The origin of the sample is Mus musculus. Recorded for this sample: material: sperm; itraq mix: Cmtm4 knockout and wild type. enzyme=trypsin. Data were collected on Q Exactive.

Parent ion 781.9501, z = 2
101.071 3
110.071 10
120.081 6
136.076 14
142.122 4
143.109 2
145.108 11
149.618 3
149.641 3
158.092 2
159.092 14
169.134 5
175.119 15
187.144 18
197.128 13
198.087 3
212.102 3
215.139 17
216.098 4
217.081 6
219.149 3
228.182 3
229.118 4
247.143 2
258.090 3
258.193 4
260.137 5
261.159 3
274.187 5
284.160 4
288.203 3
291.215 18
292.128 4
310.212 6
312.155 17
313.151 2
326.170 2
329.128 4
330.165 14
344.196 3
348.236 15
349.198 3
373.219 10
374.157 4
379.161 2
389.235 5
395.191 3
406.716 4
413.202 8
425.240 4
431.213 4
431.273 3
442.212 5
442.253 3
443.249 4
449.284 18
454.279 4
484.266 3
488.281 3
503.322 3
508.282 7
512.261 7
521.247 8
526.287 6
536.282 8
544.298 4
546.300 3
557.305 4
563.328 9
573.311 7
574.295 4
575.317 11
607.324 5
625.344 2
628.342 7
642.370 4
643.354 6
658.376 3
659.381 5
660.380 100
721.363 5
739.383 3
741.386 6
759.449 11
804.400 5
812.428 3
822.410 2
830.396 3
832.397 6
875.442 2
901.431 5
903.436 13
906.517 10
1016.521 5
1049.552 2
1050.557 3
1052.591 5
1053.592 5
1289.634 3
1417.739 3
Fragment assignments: 291.22 y1 +K[iTRAQ4plex] | 348.24 y2 +G | 449.28 y3 +T | 563.33 y4 +N | 660.38 y5 +P | 759.45 y6 +V | 906.52 y7 +F | 215.14 b2 +LT | 443.25 b4 +LD | 544.30 b5 +T | 274.19 y1-NH3 | 431.27 y3-H2O | 546.30 y4-NH3 | 642.37 y5-H2O | 643.35 y5-NH3 | 197.13 b2-H2O | 310.21 b3-H2O | 425.24 b4-H2O | 526.29 b5-H2O | 187.14 a2 | 198.09 int. NT-H2O | 212.10 int. PN | 216.10 int. NT | 217.08 int. DT | 219.15 int. FV-CO | 229.12 int. LD | 247.14 int. FV | 261.16 int. IF | 312.16 int. TLD-H2O | 313.15 int. PNT | 330.17 int. TLD | 344.20 int. FVP | 431.21 int. TLDT | 120.08 immonium F | 145.11 intact tag
Top hit: LTLDTIFVPNTGK[iTRAQ4plex]
Probability correct: 98%
Monoisotopic mass: 1561.8837 Da
Precursor mass error: +1.2 ppm
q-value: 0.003
Protein match: Non-selective voltage-gated ion channel VDAC3 (Vdac3, Q60931)
Organism: Mus musculus
Order taken from the database: L1-T2, L3-D4